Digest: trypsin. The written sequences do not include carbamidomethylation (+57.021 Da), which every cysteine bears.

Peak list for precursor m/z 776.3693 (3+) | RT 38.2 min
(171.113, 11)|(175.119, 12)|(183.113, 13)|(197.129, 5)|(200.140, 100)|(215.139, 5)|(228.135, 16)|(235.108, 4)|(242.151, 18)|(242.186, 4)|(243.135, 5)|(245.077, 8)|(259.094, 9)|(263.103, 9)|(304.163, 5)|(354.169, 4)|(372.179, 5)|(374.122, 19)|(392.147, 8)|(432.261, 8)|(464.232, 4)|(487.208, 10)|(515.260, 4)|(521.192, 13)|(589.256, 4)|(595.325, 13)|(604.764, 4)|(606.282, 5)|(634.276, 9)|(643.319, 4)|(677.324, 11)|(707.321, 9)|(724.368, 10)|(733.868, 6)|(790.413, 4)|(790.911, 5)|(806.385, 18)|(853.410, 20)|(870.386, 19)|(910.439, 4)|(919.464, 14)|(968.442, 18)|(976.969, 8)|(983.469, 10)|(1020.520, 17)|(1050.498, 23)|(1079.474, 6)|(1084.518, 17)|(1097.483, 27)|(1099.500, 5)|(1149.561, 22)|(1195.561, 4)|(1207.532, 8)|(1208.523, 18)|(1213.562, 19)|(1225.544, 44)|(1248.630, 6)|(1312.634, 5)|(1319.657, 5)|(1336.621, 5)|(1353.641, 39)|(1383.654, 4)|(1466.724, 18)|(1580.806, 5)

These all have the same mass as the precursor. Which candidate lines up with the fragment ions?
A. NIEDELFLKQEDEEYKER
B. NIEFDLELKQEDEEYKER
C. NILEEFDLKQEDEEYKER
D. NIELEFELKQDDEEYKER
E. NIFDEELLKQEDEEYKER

The answer is E.

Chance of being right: 99%
Peak annotations: 200.140 a2, 1225.544 y9, 1353.641 y10, 1097.483 y8, 1050.498 y16++, 853.410 y6, 374.122 internal DEE, 1466.724 y11, 1208.523 y9-NH3, 968.442 y7, 228.135 b2, 521.192 internal FDEE, 595.325 y4, 175.119 y1, 677.324 y10++, 724.368 y5, 487.208 internal DEEL, 259.094 internal EE, 263.103 internal FD, 245.077 internal DE, 1207.532 y9-H2O, 392.147 internal FDE, 976.969 y15++, 432.261 y3, 733.868 y11++, 1079.474 y8-H2O, 304.163 y2, 372.179 internal EEL, 1336.621 y10-NH3, 215.139 internal EL-CO, 790.911 y12++ 13C, 243.135 internal EL, 604.764 y9-NH3++, 354.169 internal EEL-H2O, 235.108 internal FD-CO, 242.186 internal LK, 790.413 y12++, 910.439 y14-H2O++